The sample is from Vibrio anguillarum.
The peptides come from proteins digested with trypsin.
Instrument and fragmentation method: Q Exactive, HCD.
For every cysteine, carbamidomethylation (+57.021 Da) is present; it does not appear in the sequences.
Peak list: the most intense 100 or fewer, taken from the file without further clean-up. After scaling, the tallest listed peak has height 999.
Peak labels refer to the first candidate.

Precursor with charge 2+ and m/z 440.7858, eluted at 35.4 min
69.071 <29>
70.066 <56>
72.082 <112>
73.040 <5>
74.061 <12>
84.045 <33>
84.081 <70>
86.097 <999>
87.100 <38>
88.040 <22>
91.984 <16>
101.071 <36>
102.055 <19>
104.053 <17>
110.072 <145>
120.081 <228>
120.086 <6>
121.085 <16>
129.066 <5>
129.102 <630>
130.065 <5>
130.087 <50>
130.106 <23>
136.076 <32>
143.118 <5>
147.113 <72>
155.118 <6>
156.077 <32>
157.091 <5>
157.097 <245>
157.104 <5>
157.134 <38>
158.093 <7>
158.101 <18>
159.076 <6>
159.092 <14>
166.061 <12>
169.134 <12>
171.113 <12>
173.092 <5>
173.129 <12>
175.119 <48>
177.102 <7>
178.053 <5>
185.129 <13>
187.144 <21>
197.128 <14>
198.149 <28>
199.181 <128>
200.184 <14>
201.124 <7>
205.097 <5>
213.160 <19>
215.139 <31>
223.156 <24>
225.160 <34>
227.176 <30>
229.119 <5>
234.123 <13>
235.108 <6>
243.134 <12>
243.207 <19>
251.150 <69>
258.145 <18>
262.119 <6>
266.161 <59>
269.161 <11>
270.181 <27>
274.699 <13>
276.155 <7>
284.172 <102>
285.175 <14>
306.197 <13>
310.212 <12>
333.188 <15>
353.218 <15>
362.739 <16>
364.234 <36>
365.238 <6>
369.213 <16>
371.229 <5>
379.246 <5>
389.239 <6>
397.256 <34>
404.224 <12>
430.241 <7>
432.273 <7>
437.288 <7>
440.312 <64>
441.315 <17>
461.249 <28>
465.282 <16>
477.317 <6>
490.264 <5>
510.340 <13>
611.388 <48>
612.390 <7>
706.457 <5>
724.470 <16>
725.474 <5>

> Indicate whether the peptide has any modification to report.
Yes. Modification list: carbamylation on the N-terminus.

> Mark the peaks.
- y1 +K, 147.113
- y2 +H, 284.172
- y3 +L, 397.256
- y4 +I, 510.340
- y5 +T, 611.388
- y5^2, 306.197
- y6 +I, 724.470
- y6^2, 362.739
- b1 +[Carbamyl]-I, 157.097
- b2 +I, 270.181
- b3 +T, 371.229
- y1-17, 130.087
- y2-18, 266.161
- y3-18, 379.246
- y6-18, 706.457
- b3-18, 353.218
- a1, 129.102
- prec-17^2, 432.273
- int. IT-28, 187.144
- int. IT-18, 197.128
- int. IL-28, 199.181
- int. IT, 215.139
- int. LH-28, 223.156
- int. IL, 227.176
- int. LH, 251.150
- int. ILH, 364.234
- int. TILH, 465.282
- imm T, 74.061
- imm K-17, 84.081
- imm L/I, 86.097
- imm H, 110.072
- imm L/I isotope, 87.100
- a1 isotope, 130.106
- int. IL-28 isotope, 200.184
- y2 isotope, 285.175
- int. ILH isotope, 365.238
- y5 isotope, 612.390
- y6 isotope, 725.474

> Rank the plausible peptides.
1. [Carbamyl]-IITILHK [very likely]